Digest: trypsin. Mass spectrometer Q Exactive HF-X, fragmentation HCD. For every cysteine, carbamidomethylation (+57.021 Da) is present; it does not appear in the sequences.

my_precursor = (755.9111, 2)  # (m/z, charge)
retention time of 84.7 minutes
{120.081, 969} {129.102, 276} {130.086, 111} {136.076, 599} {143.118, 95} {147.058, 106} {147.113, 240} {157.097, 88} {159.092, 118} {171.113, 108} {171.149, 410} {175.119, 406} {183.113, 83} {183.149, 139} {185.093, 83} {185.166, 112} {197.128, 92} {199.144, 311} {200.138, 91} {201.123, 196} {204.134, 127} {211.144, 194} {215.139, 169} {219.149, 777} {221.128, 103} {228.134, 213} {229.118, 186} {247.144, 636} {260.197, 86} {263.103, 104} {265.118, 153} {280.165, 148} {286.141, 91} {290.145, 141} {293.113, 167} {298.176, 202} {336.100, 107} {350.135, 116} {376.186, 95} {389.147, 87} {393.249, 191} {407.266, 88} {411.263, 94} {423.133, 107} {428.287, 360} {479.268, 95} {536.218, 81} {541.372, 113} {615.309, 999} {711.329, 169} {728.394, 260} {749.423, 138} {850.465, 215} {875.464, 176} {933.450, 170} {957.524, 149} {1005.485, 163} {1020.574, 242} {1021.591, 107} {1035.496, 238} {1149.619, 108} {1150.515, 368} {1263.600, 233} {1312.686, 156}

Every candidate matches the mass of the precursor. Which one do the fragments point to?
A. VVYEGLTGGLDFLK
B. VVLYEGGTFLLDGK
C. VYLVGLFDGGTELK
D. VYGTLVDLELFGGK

Option: A; peptide: VVYEGLTGGLDFLK. A count of matched b and y ions gives 9 for A, 5 for B, 2 for C and 2 for D.

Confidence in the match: 99%
Fragment ions: {"y1": 147.113, "y2": 260.197, "y3": 407.266, "y7": 749.423, "y8": 850.465, "y10": 1020.574, "y11": 1149.619, "y12": 1312.686, "b2": 199.144, "y1-H2O": 129.102, "y1-NH3": 130.086, "a2": 171.149, "internal GGL": 228.134, "internal GLD": 286.141, "internal YEG": 350.135, "internal LDF": 376.186, "imm F": 120.081, "imm Y": 136.076}